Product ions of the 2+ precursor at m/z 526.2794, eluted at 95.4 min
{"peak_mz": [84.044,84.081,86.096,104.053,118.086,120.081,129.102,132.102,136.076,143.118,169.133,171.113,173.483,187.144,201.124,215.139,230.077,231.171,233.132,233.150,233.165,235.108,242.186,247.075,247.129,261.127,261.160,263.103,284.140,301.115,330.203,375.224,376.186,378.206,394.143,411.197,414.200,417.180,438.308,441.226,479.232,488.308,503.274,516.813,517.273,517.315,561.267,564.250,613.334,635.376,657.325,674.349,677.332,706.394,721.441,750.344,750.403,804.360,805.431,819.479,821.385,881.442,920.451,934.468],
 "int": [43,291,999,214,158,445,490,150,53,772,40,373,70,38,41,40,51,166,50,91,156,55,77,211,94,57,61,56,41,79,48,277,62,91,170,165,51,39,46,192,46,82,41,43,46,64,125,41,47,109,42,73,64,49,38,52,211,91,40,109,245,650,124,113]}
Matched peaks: 132.10 y1+ +L, 247.13 y2+ +D, 375.22 y3+ +K, 488.31 y4+ +I, 635.38 y5+ +F, 750.40 y6+ +D, 881.44 y7+ +M, 441.23 y7++, 171.11 b2+ +AV, 417.18 b4+ +MD, 564.25 b5+ +F, 677.33 b6+ +I, 805.43 b7+ +K, 920.45 b8+ +D, 284.14 b3-H2O+, 143.12 a2+, 517.27 prec-H2O++, 235.11 internal-DF-CO, 242.19 internal-IK, 247.08 internal-MD, 263.10 internal-DF, 394.14 internal-MDF, 84.08 immonium K-NH3, 86.10 immonium L/I, 104.05 immonium M, 120.08 immonium F
Call: AVMDFIKDL
Confidence: 99%
Other possibilities: none
Modifications: none
Chemical formula: C48H78N10O14S
Monoisotopic mass: 1050.5420 Da
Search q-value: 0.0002
From protein: DNA polymerase kappa (POLK, Q9UBT6)
Species: Homo sapiens
Residues the ladder does not order: A1-V2
Apparently also in the isolation window: FLDNAIM(ox)IV/2 at m/z 526.28, with 118.09 y1+, 231.17 y2+, 261.16 b2+, 376.19 b3+, 378.21 y3+, 561.27 b5+, 674.35 b6+, 821.39 b7+, 934.47 b8+

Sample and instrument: The sample is from Homo sapiens. Sample details: run type: fraction series; strain: SK-N-MC expressing HLA-A*02:01; material: cells; health: Ewing sarcoma; treatment: interferon gamma; dose: 100 IU/mL; time: 24 h; extract: HLA class I peptides (bb7.2 immunoprecipitation); fraction: 5. Digestion: none; peptides measured without protease treatment. Acquisition details: instrument Orbitrap Fusion, fragmentation HCD.